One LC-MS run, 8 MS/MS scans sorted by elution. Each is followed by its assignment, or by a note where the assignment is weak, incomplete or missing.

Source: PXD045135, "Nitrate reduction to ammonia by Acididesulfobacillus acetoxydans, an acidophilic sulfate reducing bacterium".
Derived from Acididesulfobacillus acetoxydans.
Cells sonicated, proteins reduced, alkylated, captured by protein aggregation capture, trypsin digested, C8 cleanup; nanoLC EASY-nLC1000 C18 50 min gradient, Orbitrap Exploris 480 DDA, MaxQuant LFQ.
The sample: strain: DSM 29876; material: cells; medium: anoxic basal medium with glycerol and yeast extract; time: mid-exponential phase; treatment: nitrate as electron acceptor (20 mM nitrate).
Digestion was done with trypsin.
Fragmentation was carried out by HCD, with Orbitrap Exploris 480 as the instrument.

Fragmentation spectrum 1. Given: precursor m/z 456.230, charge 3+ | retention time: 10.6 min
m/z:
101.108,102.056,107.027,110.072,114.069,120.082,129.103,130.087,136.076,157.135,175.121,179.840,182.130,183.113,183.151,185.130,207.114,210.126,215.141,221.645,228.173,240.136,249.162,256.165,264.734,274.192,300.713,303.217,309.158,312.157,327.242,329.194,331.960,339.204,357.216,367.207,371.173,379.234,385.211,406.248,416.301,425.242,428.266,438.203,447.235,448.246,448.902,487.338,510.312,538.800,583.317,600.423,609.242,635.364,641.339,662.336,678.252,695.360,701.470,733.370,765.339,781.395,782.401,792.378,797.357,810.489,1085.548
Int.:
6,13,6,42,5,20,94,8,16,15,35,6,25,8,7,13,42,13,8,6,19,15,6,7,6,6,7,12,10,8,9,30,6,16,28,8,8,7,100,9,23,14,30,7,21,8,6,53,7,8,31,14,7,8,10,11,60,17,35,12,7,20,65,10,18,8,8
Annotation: nothing assigned
Call: no confident match
Measured neutral mass: 1365.668 Da

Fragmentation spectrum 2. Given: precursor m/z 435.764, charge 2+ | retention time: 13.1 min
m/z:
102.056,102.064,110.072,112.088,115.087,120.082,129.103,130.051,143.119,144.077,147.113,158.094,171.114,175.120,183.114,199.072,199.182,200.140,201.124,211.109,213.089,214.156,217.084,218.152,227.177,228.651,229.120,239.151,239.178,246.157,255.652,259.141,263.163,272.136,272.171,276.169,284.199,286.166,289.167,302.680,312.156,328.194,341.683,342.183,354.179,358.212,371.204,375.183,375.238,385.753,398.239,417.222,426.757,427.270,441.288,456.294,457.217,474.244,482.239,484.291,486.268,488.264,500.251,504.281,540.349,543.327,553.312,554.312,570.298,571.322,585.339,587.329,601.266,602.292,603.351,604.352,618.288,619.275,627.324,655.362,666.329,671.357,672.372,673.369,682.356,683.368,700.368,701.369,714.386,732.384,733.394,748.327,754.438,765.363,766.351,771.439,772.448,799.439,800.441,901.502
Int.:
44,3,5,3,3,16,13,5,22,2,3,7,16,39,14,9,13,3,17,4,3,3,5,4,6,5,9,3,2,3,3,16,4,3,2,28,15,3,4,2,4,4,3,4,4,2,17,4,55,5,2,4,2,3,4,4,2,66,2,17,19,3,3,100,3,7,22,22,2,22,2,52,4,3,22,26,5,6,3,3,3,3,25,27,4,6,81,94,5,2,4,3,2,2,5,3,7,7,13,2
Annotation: 175.120: y_1 +R; 289.167: y_3 +GG; 417.222: y_4 +Q; 474.244: y_5 +G; 587.329: y_6 +I; 171.114: b_2 +GI; 284.199: b_3 +I; 158.094: y_1-17; 272.136: y_3-17; 457.217: y_5-17; 570.298: y_6-17; 143.119: a_2; 426.757: parent-18(2+); 112.088: R-17 immonium
Call: GIIIGQGGR
Estimated probability: 0.90
From protein: GTPase Era (era, A0A8S0W5U0) | Measured neutral mass: 869.513 Da | Residues the ladder does not order: G1-I2
Another precursor seems to contribute: VRDLSEVEVTR (3+), giving 276.169: y_2; 371.204: b_3; 375.238: y_3; 484.291: b_4; 504.281: y_4; 571.322: b_5; 603.351: y_5; 700.368: b_6; 799.439: b_7

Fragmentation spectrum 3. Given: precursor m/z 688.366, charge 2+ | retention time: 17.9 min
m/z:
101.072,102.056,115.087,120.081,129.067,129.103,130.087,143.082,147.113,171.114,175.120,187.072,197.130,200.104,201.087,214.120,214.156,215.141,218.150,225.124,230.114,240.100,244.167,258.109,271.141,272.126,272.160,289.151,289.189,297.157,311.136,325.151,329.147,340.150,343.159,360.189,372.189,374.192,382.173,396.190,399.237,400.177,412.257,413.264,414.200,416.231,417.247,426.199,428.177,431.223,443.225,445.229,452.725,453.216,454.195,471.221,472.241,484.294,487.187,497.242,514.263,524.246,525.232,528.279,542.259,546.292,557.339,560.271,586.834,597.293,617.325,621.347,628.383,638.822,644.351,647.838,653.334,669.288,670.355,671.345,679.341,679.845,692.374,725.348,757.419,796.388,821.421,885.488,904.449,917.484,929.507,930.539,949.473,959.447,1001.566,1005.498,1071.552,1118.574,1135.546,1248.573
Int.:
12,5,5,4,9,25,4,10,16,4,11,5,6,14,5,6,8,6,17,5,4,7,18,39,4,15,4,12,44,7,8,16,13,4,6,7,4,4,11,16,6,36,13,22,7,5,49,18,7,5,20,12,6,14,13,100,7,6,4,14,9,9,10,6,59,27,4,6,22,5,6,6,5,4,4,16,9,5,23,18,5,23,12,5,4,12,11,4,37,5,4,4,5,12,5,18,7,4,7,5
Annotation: nothing assigned
Call: not identified
Measured neutral mass: 1374.717 Da
Seems to contain ions of: AGEITPEMETVAK (2+), giving 129.067: b_2; 147.113: y_1; 218.150: y_2; 258.109: b_3; 472.241: b_5; 904.449: y_8; 1005.498: y_9; 1118.574: y_10

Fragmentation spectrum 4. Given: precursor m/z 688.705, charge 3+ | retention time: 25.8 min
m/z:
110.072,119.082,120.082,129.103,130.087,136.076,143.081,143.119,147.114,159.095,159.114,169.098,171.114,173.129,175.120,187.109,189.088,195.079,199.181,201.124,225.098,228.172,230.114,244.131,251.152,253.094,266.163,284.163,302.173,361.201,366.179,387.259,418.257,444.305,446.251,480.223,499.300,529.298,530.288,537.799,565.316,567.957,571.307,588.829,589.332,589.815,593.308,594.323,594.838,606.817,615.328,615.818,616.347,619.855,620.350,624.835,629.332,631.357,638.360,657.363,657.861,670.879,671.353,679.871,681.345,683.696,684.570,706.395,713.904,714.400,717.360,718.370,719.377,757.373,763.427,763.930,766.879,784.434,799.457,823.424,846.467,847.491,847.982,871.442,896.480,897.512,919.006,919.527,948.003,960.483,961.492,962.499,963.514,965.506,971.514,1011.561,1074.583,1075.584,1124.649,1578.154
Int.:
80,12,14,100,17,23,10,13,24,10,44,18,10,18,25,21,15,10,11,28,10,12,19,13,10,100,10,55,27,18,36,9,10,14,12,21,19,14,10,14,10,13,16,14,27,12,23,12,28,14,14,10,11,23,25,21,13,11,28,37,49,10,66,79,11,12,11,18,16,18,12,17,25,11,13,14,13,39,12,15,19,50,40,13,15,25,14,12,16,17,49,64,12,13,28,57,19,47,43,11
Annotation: nothing assigned
Call: no peptide assigned
Measured neutral mass: 2063.093 Da

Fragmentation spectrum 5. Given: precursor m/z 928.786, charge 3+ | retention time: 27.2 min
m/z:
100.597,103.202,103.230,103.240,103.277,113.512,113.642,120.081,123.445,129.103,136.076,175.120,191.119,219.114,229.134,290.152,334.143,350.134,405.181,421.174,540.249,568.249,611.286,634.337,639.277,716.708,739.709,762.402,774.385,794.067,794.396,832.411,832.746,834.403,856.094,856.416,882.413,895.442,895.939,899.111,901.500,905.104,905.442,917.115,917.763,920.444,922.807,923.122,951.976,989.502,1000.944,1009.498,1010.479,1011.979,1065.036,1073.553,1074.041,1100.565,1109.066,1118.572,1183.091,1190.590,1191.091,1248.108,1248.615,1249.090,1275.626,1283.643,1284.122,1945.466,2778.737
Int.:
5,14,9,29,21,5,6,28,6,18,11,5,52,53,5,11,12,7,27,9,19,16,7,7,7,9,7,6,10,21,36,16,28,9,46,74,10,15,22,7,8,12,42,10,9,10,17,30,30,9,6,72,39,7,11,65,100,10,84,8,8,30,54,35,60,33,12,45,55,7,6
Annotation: 175.120: y_1 +R; 634.337: y_5; 762.402: y_6 +Q; 989.502: y_8 +NI; 1118.572: y_9 +E; 774.385: y_13(2+); 895.442: y_15(2+) +NQ; 951.976: y_16(2+) +L; 1009.498: y_17(2+) +D; 1073.553: y_18(2+) +K; 1109.066: y_19(2+) +A; 1190.590: y_20(2+) +Y; 1248.108: y_21(2+) +D; 832.411: y_21(3+); 1283.643: y_22(2+) +A; 856.094: y_22(3+); 219.114: b_2 +AF; 290.152: b_3 +A; 405.181: b_4 +D; 568.249: b_5 +Y; 639.277: b_6 +A; 882.413: b_8 +KD; 1011.979: b_18(2+); 1100.565: y_9-18; 1065.036: y_18-17(2+); 191.119: a_2; 540.249: a_5; 611.286: a_6; 923.122: parent-17(3+); 334.143: FAD internal; 421.174: ADYA internal; 120.081: F immonium; 136.076: Y immonium; 832.746: y_21(3+) iso1; 895.939: y_15(2+) iso1; 1191.091: y_20(2+) iso1; 1248.615: y_21(2+) iso1
Call: AFADYAKDLNQASRDENIQK(+42.01)AMSR
Estimated probability: 0.99
From protein: Lactate utilization protein B (DEACI_1100, A0A8S0XVQ3) | Measured neutral mass: 2783.336 Da | Residues the ladder does not order: A1-F2, N10-Q11, A12-D15, N17-I18, K20-S23

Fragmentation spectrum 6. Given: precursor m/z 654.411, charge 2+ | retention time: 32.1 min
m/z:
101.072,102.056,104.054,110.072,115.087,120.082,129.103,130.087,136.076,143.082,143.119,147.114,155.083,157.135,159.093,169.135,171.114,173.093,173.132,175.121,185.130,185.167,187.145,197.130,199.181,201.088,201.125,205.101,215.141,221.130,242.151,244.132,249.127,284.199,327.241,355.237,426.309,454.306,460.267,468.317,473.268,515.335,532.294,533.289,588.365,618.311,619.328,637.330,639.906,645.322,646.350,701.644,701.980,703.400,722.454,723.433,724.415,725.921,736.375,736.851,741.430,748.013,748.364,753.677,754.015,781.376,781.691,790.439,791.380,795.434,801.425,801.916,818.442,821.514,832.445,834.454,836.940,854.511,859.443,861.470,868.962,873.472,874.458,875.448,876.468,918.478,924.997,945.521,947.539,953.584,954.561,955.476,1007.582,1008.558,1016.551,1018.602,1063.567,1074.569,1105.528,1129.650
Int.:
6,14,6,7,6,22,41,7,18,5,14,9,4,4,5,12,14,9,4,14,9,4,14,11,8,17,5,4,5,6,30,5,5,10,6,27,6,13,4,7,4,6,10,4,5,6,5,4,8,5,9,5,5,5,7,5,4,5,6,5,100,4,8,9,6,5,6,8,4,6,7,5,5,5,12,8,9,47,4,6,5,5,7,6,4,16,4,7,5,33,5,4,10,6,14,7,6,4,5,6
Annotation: 175.121: y_1 +R; 515.335: y_4 +LK(+42.01)G; 741.430: y_6 +PE; 854.511: y_7 +L; 953.584: y_8 +V; 171.114: b_2 +AV; 242.151: b_3 +A; 355.237: b_4 +L; 454.306: b_5 +V; 143.119: a_2; 327.241: a_4; 426.309: a_5; 284.199: VAL internal; 102.056: E immonium
Call: AVALVLPELK(+42.01)GR
Estimated probability: 0.98
From protein: Glyceraldehyde-3-phosphate dehydrogenase (DEACI_2591, A0A8S0X5T8) | Measured neutral mass: 1306.807 Da | Residues the ladder does not order: A1-V2, P7-E8, L9-G11
Another precursor seems to contribute: AALQEHALLALEDKVWR (3+), giving 143.082: b_2; 460.267: y_3; 588.365: y_4; 834.454: b_8; 945.521: y_7; 947.539: b_9; 1129.650: y_9

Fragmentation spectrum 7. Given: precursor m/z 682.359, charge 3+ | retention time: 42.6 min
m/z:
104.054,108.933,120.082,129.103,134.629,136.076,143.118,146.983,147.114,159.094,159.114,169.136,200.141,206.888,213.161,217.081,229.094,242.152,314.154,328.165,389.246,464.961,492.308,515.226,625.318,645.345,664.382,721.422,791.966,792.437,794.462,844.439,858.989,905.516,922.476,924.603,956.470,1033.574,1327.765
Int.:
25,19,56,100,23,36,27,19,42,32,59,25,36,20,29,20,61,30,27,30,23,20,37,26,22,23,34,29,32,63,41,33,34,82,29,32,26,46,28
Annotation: nothing assigned
Call: no reliable match
Measured neutral mass: 2044.055 Da

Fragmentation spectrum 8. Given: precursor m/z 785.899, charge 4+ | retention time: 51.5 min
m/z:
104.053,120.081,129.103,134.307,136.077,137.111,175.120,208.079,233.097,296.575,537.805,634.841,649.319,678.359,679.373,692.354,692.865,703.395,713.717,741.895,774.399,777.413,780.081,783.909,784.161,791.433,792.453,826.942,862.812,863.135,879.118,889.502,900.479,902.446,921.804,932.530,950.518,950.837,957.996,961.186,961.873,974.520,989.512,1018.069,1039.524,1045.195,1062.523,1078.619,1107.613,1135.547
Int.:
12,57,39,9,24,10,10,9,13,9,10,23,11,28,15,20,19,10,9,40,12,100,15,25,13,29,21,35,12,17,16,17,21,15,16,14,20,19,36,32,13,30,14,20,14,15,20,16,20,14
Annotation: nothing assigned
Call: no peptide assigned
Measured neutral mass: 3139.567 Da